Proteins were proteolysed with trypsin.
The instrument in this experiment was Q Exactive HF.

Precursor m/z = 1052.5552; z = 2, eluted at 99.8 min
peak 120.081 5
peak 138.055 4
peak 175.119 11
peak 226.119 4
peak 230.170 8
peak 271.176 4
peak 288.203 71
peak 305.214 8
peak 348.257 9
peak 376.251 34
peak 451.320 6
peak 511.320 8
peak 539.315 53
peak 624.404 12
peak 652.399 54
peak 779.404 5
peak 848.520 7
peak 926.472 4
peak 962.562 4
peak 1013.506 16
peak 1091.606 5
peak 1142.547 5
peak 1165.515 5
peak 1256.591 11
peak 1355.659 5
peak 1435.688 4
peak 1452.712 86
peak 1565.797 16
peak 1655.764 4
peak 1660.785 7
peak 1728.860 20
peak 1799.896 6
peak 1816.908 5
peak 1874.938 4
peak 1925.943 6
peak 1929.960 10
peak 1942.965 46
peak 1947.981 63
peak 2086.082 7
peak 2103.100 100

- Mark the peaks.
  120.08 Imm-F, 175.12 y1, 271.18 y2-NH3, 288.20 y2, 305.21 cleaved tag, 348.26 a1, 376.25 b1, 511.32 a2, 539.32 b2, 624.40 a3, 652.40 b3, 779.40 y7, 848.52 b5, 926.47 y8, 962.56 b6, 1013.51 y9, 1091.61 b7, 1142.55 y10, 1256.59 y11, 1355.66 y12, 1435.69 y13-NH3, 1452.71 y13, 1565.80 y14, 1728.86 y15, 1799.90 b14-NH3, 1816.91 b14

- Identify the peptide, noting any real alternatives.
  * (+304.21)-AYLPVNESFGFTADLR, probability 0.99

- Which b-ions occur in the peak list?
  b1, b2, b3, b5, b6, b7 and b14.

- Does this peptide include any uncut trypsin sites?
  No missed cleavages.

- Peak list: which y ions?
  y1, y2, y7, y8, y9, y10, y11, y12, y13, y14 and y15.

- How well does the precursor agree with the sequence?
  Against the calculated m/z of 1052.5553, the error is -0.1 ppm.